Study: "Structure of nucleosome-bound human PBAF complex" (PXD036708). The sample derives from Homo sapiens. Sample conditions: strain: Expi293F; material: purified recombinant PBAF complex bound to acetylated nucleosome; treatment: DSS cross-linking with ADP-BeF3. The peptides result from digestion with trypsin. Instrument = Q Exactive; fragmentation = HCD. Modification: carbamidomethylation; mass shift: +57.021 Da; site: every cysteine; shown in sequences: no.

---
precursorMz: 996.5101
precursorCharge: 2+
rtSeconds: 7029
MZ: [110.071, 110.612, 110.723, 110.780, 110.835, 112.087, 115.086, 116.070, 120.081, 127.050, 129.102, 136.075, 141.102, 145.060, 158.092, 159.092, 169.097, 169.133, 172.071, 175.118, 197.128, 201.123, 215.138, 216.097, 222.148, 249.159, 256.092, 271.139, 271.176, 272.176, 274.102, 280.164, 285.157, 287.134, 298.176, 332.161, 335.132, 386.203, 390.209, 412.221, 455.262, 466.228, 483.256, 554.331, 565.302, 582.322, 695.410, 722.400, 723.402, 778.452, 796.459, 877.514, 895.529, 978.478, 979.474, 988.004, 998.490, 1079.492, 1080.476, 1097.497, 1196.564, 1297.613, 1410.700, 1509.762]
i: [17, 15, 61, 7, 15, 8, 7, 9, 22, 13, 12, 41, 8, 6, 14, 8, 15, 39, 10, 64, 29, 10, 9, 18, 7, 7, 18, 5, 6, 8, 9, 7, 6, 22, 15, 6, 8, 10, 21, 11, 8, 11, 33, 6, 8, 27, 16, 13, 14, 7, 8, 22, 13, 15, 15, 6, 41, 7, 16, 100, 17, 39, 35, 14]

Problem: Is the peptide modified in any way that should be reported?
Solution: No.

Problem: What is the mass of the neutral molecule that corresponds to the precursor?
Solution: M = (m/z − 1.00728) × 2 = 1991.006 Da.

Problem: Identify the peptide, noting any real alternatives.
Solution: PVTNAVITVPAYFNDSQR - 0.99

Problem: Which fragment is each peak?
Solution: 175.118: y1, 390.209: y3, 1097.497: y9, 1196.564: y10, 1297.613: y11, 1410.700: y12, 1509.762: y13, 197.128: b2, 298.176: b3, 412.221: b4, 483.256: b5, 582.322: b6, 695.410: b7, 796.459: b8, 895.529: b9, 158.092: y1-17, 1079.492: y9-18, 1080.476: y9-17, 280.164: b3-18, 466.228: b5-17, 565.302: b6-17, 778.452: b8-18, 877.514: b9-18, 169.133: a2, 455.262: a5, 554.331: a6, 988.004: parent-17^2, 141.102: internal PA-28, 169.097: internal PA, 201.123: internal VT, 215.138: internal IT, 216.097: internal TN, 285.157: internal NAV, 287.134: internal TNA, 332.161: internal PAY, 386.203: internal VTNA, 112.087: imm. R-17, 120.081: imm. F, 136.075: imm. Y